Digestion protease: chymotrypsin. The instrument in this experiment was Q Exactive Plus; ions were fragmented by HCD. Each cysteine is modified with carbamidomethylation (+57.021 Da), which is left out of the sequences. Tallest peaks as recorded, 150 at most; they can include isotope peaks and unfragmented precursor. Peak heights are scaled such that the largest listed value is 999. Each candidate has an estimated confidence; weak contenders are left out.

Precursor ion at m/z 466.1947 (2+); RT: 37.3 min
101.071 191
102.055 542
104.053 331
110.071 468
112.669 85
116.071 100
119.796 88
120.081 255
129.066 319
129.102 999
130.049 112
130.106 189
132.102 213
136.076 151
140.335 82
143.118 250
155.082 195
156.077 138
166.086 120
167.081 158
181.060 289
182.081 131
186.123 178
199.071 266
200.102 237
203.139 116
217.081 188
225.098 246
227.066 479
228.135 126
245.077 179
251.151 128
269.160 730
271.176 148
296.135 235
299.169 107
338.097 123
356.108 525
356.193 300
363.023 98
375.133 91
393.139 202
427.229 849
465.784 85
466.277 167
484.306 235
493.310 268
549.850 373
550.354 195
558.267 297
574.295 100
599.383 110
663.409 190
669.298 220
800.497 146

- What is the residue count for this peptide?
  A total of 8 residues.

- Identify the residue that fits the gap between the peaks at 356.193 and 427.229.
  Between the peaks lies a gap of 71.036, matching alanine (A), for which the residue mass is 71.037.

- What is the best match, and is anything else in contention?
  EDEMASHL, 0.99

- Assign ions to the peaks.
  {"427.229": "y4", "269.160": "y2", "102.055": "a1", "356.108": "b3-18", "227.066": "b2-18", "110.071": "immonium H", "104.053": "immonium M", "356.193": "y3", "558.267": "y5", "225.098": "int. SH", "296.135": "int. ASH", "669.298": "y6-18", "132.102": "y1", "217.081": "a2", "245.077": "b2", "251.151": "y2-18"}

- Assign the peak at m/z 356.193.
  The peak at m/z 356.193 is the ion y3, which here means the last 3 residues (SHL), charge 1+.